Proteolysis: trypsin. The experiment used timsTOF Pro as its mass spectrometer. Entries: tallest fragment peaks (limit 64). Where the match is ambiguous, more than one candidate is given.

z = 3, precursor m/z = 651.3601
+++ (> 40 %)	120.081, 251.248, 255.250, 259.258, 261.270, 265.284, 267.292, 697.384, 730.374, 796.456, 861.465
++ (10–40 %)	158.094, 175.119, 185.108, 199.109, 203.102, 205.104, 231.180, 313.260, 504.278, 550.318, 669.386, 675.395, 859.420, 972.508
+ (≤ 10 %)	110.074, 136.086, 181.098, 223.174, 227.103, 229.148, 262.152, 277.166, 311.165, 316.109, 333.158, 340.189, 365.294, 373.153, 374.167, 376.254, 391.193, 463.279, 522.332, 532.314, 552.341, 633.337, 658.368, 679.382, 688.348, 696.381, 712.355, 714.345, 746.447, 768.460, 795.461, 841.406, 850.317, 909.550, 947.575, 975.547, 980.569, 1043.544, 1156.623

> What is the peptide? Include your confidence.
[+304.2071]-ASSFVLALEPELESR - almost certain

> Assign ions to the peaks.
y6 = 730.37, b4 = 697.38, F immonium = 120.08, b5 = 796.46, b3 = 550.32, y7 = 859.42, y8 = 972.51, EP-CO internal = 199.11, y1 = 175.12, y1-NH3 = 158.09, y4 = 504.28, b4-H2O = 679.38, b3-H2O = 532.31, y9 = 1043.54, b6 = 909.55, EP internal = 227.10, y7-H2O = 841.41, a5 = 768.46, b1 = 376.25, y2 = 262.15, y3-NH3 = 374.17, LEP internal = 340.19, b7 = 980.57, y10 = 1156.62, y3 = 391.19, y6-H2O = 712.36, b2 = 463.28

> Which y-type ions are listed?
y1, y2, y3, y4, y6, y7, y8, y9 and y10.

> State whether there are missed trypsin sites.
It has none.

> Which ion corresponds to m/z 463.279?
m/z 463.279 corresponds to b2, i.e. the first 2 residues (AS), charge 1+.

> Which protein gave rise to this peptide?
Dolichyl-diphosphooligosaccharide--protein glycosyltransferase subunit 1 (Rpn1, G3HID0), residues 68 to 82.